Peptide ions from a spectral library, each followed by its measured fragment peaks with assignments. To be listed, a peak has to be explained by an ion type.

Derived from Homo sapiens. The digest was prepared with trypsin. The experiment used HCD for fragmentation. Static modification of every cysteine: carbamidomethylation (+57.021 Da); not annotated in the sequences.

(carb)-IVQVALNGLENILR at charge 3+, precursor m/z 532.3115
(129.102, 781) "a1"
(143.117, 82) "int(VA-CO)"
(157.097, 563) "b1"
(171.114, 91) "int(VA)"
(175.119, 281) "y1"
(200.139, 177) "int(VQ-CO)"
(228.134, 518) "int(VQ)"
(256.164, 216) "b2"
(271.172, 92) "y2-NH3"
(288.202, 244) "y2"
(299.170, 96) "int(QVA)"
(327.203, 81) "int(VQV)"
(341.216, 86) "int(NIL)"
(384.221, 137) "b3"
(398.237, 99) "int(VQVA)"
(401.285, 98) "y3"
(483.289, 172) "b4"
(515.333, 566) "y4"
(554.330, 127) "b5"
(626.359, 121) "y5-H2O"
(644.369, 1000) "y5"
(661.380, 111) "y12-H2O++"
(757.451, 134) "y6"
(814.473, 402) "y7"
(838.475, 87) "b8"
(911.487, 158) "y8-NH3"
(928.514, 409) "y8"
(1024.571, 79) "y9-NH3"
(1041.607, 209) "y9"
(1112.636, 318) "y10"
(1211.702, 141) "y11"
Reliability: confident

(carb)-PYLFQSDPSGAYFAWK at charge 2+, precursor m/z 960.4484
(120.081, 301) "imm F"
(129.102, 218) "y1-H2O"
(130.086, 88) "y1-NH3"
(136.076, 206) "imm Y"
(141.065, 292) "b1"
(147.112, 204) "y1"
(159.091, 42) "imm W"
(276.132, 324) "a2"
(283.142, 67) "int(YF-CO)"
(304.128, 1000) "b2"
(311.137, 51) "int(YF)"
(333.191, 145) "y2"
(389.217, 63) "a3"
(404.229, 54) "y3"
(417.212, 582) "b3"
(476.212, 54) "int(PSGAY)"
(551.295, 143) "y4"
(623.281, 67) "int(PSGAYF)"
(714.356, 64) "y5"
(1026.501, 438) "y9"
(1141.513, 55) "y10"
(1228.545, 95) "y11"
(1339.591, 63) "y12-NH3"
(1503.677, 147) "y13"
Reliability: confident

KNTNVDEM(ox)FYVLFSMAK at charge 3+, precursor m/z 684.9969
(120.081, 592) "imm F"
(129.102, 127) "y1-H2O"
(136.076, 690) "imm Y"
(218.150, 163) "y2"
(349.190, 187) "y3"
(436.218, 161) "y4"
(557.301, 194) "b5"
(583.291, 625) "y5"
(696.371, 1000) "y6"
(795.437, 929) "y7"
(801.368, 232) "b7"
(948.406, 540) "b8"
(958.506, 591) "y8"
(1095.469, 259) "b9"
(1105.561, 173) "y9"
Reliability: confident

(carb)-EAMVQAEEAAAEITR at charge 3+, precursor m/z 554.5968
(145.060, 396) "a1"
(173.055, 977) "b1"
(175.118, 432) "y1"
(244.092, 1000) "b2"
(276.165, 198) "y2"
(330.127, 127) "int(AEE)"
(375.133, 338) "b3"
(389.251, 334) "y3"
(474.199, 235) "b4"
(518.293, 476) "y4"
(585.788, 211) "y11-H2O++"
(589.328, 829) "y5"
(660.362, 759) "y6"
(731.403, 714) "y7"
(860.442, 277) "y8"
(989.483, 257) "y9"
(1060.520, 439) "y10"
Reliability: confident